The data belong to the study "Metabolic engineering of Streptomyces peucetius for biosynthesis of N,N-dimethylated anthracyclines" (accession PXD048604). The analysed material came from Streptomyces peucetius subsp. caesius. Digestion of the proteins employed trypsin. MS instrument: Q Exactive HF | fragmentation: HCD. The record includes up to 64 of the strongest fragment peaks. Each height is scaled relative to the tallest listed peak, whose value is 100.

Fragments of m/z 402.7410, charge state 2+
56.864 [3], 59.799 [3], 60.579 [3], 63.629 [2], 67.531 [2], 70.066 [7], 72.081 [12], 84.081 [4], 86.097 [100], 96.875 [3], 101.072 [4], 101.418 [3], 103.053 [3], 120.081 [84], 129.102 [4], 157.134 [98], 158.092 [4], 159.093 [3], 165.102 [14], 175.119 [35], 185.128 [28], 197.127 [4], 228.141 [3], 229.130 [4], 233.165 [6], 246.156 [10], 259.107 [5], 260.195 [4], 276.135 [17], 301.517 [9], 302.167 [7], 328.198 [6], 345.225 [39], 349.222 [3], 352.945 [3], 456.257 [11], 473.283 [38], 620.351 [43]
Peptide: ALFQVAR
Confidence in the match: 99%
Modifications: none | Elemental formula: C37H61N11O9 | Bonds covered: 5 of 6 | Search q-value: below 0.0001 | Measured neutral mass: 803.467 Da | Residues the ladder does not order: A1-L2
Fragment assignments: {"y1": 175.12, "y2": 246.16, "y3": 345.23, "y4": 473.28, "y5": 620.35, "b2": 185.13, "y1-NH3": 158.09, "y2-NH3": 229.13, "y3-NH3": 328.20, "y4-NH3": 456.26, "y5-NH3++": 302.17, "a2": 157.13, "internal FQ": 276.14, "immonium V": 72.08, "immonium L/I": 86.10, "immonium Q": 101.07, "immonium F": 120.08}